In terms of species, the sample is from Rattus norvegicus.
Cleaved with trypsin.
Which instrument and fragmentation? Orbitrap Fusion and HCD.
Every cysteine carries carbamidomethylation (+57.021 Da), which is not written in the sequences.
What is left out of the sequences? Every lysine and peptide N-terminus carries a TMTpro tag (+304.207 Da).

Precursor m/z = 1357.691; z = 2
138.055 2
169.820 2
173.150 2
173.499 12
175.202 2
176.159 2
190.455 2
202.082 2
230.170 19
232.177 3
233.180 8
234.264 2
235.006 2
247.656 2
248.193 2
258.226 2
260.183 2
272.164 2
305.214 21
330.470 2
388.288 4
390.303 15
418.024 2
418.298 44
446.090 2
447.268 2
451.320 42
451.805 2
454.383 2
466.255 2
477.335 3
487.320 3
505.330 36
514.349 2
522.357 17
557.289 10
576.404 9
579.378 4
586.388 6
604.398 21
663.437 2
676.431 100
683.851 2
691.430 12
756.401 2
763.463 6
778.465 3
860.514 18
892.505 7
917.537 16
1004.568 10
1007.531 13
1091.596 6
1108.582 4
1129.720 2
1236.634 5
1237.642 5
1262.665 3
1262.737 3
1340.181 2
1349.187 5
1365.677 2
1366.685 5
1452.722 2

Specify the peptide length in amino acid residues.
22 residues.

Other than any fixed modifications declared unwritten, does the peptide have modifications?
No, none to report.

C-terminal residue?
Lysine [K].

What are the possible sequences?
#1 LSVSSNDTQESGNSSGPSPGAK	high

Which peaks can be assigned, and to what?
y4	676.431
b1	418.298
y1	451.320
b2	505.330
whole tag	305.214
b3	604.398
y6	860.514
y2	522.357
y7	917.537
a1	390.303
b7	1007.531
b4	691.430
y8	1004.568
a3	576.404
b6	892.505
y9	1091.596
y5	763.463
b3-H2O	586.388
b9 isotope	1237.642
b9	1236.634
prec-NH3^2+	1349.187
b8	1108.582
y3	579.378
b2-H2O	487.320
b5	778.465
y11	1262.665
a2	477.335
b11	1452.722
a4	663.437
b10	1365.677
int(SN)	202.082

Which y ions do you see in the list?
y1, y2, y3, y4, y5, y6, y7, y8, y9 and y11.